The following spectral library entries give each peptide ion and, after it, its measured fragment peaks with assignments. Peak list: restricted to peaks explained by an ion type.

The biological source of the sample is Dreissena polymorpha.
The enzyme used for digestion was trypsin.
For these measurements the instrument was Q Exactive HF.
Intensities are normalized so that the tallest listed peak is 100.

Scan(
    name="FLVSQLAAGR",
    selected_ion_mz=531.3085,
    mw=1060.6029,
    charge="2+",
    masses=[86.097, 101.071, 112.087, 120.081, 158.092, 175.119, 187.108, 216.098, 232.141, 233.165, 261.159, 286.152, 297.156, 303.175, 315.167, 329.181, 351.697, 357.187, 360.230, 374.213, 400.215, 487.299, 598.333, 615.356, 684.372, 685.362, 702.388, 783.448, 801.456, 914.537],
    heights=[24, 4, 1, 73, 5, 7, 3, 7, 5, 100, 62, 2, 2, 8, 2, 5, 2, 2, 2, 22, 2, 21, 5, 13, 4, 2, 80, 2, 75, 5],
    assignment=["imm. L/I", "imm. Q", "imm. R-NH3", "imm. F", "y(1)-NH3", "y(1)", "internal VS", "internal SQ", "y(2)", "a(2)", "b(2)", "y(3)-NH3", "internal VSQ-H2O", "y(3)", "internal VSQ", "internal SQL", "y(7)(2+)", "y(4)-NH3", "b(3)", "y(4)", "internal SQLA", "y(5)", "y(6)-NH3", "y(6)", "y(7)-H2O", "y(7)-NH3", "y(7)", "y(8)-H2O", "y(8)", "y(9)"]
)
Confidence: 99%

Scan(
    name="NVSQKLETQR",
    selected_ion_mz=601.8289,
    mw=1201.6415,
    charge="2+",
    masses=[84.081, 101.072, 175.119, 186.124, 214.119, 216.097, 404.225, 443.245, 495.272, 533.266, 646.353, 774.442, 799.429, 902.499, 989.537],
    heights=[16, 4, 17, 100, 38, 6, 21, 5, 22, 24, 44, 31, 21, 14, 64],
    assignment=["imm. K-NH3", "imm. Q", "y(1)", "a(2)", "b(2)", "internal SQ", "y(3)", "y(7)-NH3(2+)", "y(8)(2+)", "y(4)", "y(5)", "y(6)", "b(7)", "y(7)", "y(8)"]
)
Confidence: 99%

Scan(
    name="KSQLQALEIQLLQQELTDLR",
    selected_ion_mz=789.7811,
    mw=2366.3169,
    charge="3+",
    masses=[175.119, 185.129, 197.128, 214.155, 215.139, 216.097, 225.123, 240.097, 242.150, 243.133, 258.107, 271.177, 288.203, 314.171, 344.192, 353.180, 355.235, 371.191, 403.230, 449.754, 484.273, 492.758, 504.277, 506.296, 568.311, 570.327, 585.337, 617.363, 626.867, 639.350, 656.372, 728.394, 746.404, 769.457, 856.450, 857.443, 874.463, 880.482, 898.499, 984.503, 985.499, 1002.523, 1011.584, 1115.603, 1121.634, 1122.619, 1139.646, 1211.664, 1228.687, 1235.701, 1252.730, 1339.729, 1356.744, 1365.807],
    heights=[17, 4, 7, 4, 5, 4, 6, 9, 25, 5, 3, 3, 100, 5, 2, 7, 6, 6, 13, 7, 4, 5, 20, 6, 4, 4, 9, 24, 5, 3, 17, 5, 28, 17, 7, 14, 38, 7, 68, 13, 25, 56, 21, 35, 2, 4, 26, 4, 16, 2, 9, 4, 4, 6],
    assignment=["y(1)", "internal AL", "internal LT-H2O", "internal QL-CO", "internal LT", "internal SQ", "internal LE-H2O", "internal QE-H2O", "internal QL", "internal LE", "internal QE", "y(2)-NH3", "y(2)", "internal ALE", "b(3)", "internal EIQ-H2O", "internal IQL", "internal EIQ", "y(3)", "b(8)(2+)", "internal LEIQ", "y(8)-H2O(2+)", "y(4)", "b(9)(2+)", "b(5)-NH3", "b(10)(2+)", "b(5)", "y(5)", "b(11)(2+)", "b(6)-NH3", "b(6)", "y(6)-H2O", "y(6)", "b(7)", "y(7)-H2O", "y(7)-NH3", "y(7)", "b(8)-H2O", "b(8)", "y(8)-H2O", "y(8)-NH3", "y(8)", "b(9)", "y(9)", "b(10)-H2O", "b(10)-NH3", "b(10)", "y(10)-NH3", "y(10)", "b(11)-NH3", "b(11)", "y(11)-NH3", "y(11)", "b(12)"]
)
Confidence: 99%

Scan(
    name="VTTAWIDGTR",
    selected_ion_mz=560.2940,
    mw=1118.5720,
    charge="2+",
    masses=[86.097, 112.087, 145.097, 158.092, 159.092, 173.093, 173.128, 175.119, 183.113, 201.123, 284.160, 286.140, 333.189, 365.680, 448.216, 451.233, 747.378, 818.415, 919.462],
    heights=[100, 6, 21, 8, 56, 13, 54, 71, 32, 38, 33, 6, 97, 7, 40, 8, 95, 53, 57],
    assignment=["imm. L/I", "imm. R-NH3", "internal TA-CO", "y(1)-NH3", "imm. W", "internal TA", "a(2)", "y(1)", "b(2)-H2O", "b(2)", "b(3)-H2O", "internal IDG", "y(3)", "y(6)-NH3(2+)", "y(4)", "y(8)-H2O(2+)", "y(6)", "y(7)", "y(8)"]
)
Confidence: 99%